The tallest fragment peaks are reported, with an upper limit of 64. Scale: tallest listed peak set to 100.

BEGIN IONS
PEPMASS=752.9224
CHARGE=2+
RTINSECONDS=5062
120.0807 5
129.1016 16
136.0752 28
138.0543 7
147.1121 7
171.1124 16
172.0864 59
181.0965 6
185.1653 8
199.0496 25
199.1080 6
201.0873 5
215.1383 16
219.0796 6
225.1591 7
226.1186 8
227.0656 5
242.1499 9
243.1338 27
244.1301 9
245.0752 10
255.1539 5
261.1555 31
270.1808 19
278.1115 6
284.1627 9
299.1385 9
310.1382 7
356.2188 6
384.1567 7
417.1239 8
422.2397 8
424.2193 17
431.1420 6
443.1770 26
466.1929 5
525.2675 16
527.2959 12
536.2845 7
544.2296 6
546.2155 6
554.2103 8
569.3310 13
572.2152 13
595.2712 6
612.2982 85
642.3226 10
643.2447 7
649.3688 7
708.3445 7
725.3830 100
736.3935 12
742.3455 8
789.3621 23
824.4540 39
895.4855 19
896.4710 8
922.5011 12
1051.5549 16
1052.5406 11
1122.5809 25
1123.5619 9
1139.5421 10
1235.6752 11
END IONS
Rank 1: LGVIAESVSLNFQK
Match probability: 99%
Precursor error: +0.4 ppm
Cleavages seen: 10 of 13
Measured neutral mass: 1503.830 Da
Termini: one end was not made by the enzyme
Order not fixed by the main ion series: L1-G2, S7-V8, F12-Q13
Interpreted peaks: {"120.0807": "immonium F", "129.1016": "y_1-H2O+", "147.1121": "y_1+", "171.1124": "b_2+", "270.1808": "b_3+", "422.2397": "y_3+", "536.2845": "y_4+", "649.3688": "y_5+", "736.3935": "y_6+", "922.5011": "y_8+", "1051.5549": "y_9+", "1122.5809": "y_10+", "1235.6752": "y_11+"}

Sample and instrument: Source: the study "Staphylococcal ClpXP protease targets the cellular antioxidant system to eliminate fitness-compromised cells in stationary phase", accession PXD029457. Species sampled: Staphylococcus aureus. The digesting enzyme was trypsin. The data come from Orbitrap Fusion Lumos.